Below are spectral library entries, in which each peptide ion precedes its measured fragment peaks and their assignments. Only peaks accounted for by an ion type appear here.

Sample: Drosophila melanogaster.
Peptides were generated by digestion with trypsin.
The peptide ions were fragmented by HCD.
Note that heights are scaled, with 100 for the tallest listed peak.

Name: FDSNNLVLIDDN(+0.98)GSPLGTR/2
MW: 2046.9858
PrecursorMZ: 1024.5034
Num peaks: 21
120.082 8 imm(F)
175.120 8 y1
327.204 7 NLV internal
333.189 11 y3
342.179 8 NNL internal
429.213 9 SNNL internal
543.328 20 y5
561.195 16 b5-NH3
674.279 13 b6-NH3
687.382 55 y7
691.308 19 b6
773.356 12 b7-NH3
784.395 8 y8-H2O
790.376 8 b7
802.410 32 y8
917.434 26 y9
1032.468 52 y10
1145.552 49 y11
1258.634 100 y12
1357.704 46 y13
1470.792 10 y14
Chance of being right: 99%